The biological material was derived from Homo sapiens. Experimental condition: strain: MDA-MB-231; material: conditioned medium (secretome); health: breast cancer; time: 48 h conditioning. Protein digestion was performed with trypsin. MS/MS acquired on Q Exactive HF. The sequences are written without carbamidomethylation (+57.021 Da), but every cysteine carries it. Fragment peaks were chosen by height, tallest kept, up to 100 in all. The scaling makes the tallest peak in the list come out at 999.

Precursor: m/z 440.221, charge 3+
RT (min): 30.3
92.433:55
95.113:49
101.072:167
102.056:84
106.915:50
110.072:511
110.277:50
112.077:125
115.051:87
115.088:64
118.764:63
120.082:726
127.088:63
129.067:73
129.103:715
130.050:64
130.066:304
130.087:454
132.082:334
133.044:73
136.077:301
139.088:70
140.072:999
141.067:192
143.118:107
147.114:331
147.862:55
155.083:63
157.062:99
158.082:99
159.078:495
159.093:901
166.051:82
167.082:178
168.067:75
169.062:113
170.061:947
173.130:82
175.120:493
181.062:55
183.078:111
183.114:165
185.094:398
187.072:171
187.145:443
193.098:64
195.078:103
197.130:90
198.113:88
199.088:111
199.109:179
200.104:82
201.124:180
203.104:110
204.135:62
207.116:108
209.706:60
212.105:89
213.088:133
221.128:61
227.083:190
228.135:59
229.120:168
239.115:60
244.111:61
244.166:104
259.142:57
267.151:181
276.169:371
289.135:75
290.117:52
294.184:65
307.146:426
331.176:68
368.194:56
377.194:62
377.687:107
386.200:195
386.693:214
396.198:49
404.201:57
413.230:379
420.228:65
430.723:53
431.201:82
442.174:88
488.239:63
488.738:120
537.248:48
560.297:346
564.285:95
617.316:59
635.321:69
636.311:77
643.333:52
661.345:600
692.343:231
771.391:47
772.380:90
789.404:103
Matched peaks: 175.120 y1 +R, 276.169 y2 +T, 413.230 y3 +H, 207.116 y3++, 560.297 y4 +F, 661.345 y5 +T, 331.176 y5++, 789.404 y6 +Q, 430.723 y7++ +A, 488.239 y8++ +D, 259.142 y2-NH3, 396.198 y3-NH3, 198.113 y3-H2O++, 643.333 y5-H2O, 771.391 y6-H2O, 772.380 y6-NH3, 386.200 y6-H2O++, 386.693 y6-NH3++, 213.088 b2-H2O, 102.056 a1, 203.104 a2, 101.072 Imm-Q, 110.072 Imm-H, 120.082 Imm-F
Candidate: ETLDAQTFHTR
Conf.: confident
Runners-up: none
Mods: none
Cleavages seen: 8 of 10
Measured neutral mass: 1317.641 Da